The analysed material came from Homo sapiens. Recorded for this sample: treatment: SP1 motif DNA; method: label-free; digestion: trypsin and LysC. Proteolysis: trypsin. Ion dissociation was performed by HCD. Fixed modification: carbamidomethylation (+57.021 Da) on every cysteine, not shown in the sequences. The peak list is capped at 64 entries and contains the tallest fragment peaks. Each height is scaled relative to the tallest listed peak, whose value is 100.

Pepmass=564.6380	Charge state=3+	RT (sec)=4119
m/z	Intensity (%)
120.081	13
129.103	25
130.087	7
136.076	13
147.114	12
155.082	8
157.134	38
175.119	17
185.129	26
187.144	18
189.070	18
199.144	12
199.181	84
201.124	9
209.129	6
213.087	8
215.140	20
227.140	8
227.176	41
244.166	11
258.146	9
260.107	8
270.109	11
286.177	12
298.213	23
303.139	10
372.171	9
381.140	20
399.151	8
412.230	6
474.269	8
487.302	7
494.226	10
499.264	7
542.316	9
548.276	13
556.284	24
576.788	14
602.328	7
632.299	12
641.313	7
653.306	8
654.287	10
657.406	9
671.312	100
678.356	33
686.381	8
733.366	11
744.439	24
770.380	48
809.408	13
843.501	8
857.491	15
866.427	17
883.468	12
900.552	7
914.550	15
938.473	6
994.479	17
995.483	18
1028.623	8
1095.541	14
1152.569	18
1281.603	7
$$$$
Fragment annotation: y1-H2O (129.103), y1-NH3 (130.087), y1 (147.114), int GP (155.082), int IA-CO (157.134), int IA (185.129), a2 (199.181), int PD (213.087), b2 (227.176), y2-NH3 (258.146), int GPD (270.109), b3 (298.213), int EGPD (399.151), y3 (412.230), y4 (499.264), y10++ (548.276), y5 (556.284), y11++ (576.788), y12-H2O++ (632.299), y12++ (641.313), y6-H2O (653.306), y6-NH3 (654.287), y6 (671.312), y14++ (733.366), y7 (770.380), y8-NH3 (866.427), y8 (883.468), y10 (1095.541), y11 (1152.569), y12 (1281.603)
Peptide: IIAIEGPDLVN(+0.98)GSHQK - 99%
Mods: deamidation on N11; Chemical formula: C74H122N20O25; Error: +1.9 ppm; Intensity explained: 60%; From protein: Serine/threonine-protein kinase haspin (HASPIN, Q8TF76); Organism: Homo sapiens; Measured neutral mass: 1690.892 Da; Stretches of unproven order: P7-D8, H14-Q15